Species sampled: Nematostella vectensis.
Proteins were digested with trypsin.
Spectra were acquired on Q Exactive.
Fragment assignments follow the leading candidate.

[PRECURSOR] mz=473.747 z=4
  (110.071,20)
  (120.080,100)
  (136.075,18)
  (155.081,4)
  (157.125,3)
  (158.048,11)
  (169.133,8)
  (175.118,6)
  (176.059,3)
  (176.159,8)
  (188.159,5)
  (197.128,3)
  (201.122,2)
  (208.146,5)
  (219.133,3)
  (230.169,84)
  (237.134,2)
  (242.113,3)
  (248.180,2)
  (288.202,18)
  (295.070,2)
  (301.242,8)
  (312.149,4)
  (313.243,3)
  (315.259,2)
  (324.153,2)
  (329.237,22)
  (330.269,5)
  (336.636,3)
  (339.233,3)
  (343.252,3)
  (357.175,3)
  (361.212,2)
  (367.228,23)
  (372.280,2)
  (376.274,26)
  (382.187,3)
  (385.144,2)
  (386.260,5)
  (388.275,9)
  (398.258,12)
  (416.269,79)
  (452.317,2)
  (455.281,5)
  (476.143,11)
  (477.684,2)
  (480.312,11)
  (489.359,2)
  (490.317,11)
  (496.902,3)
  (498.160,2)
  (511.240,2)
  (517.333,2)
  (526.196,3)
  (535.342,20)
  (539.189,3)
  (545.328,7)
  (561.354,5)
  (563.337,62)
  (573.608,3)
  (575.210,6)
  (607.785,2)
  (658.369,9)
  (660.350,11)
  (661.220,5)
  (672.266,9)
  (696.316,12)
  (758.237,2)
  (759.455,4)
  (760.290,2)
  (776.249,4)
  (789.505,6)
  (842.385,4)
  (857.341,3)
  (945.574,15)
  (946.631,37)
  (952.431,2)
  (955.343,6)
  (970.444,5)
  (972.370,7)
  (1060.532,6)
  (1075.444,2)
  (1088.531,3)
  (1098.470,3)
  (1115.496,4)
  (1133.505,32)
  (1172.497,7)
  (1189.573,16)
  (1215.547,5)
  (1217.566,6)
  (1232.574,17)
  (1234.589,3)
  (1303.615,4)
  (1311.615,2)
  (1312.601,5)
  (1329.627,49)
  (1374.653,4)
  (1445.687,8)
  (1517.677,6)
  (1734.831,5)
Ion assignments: 120.080: F immonium, 136.075: Y immonium, 169.133: PV-CO internal, 197.128: PV internal, 230.169: intact tag, 301.242: a1, 329.237: b1, 376.274: y1, 388.275: a2, 398.258: b2-H2O, 416.269: b2, 490.317: y2, 535.342: a3, 545.328: b3-H2O, 561.354: y3, 563.337: b3, 607.785: y8-H2O++, 658.369: y4-NH3, 759.455: b5, 842.385: y5, 952.431: y6-H2O, 970.444: y6, 1115.496: y7-H2O, 1133.505: y7, 1189.573: a8, 1215.547: y8-NH3, 1217.566: b8, 1232.574: y8, 1311.615: y9-H2O, 1312.601: y9-NH3, 1329.627: y9
Candidates, best first: {"[TMT6plex]-VSFPVYQENANK[TMT6plex] plus a potassium ion in place of a proton (+37.956 Da), site not determined": "highly likely, 90%"}
Precursor neutral mass: 1890.959 Da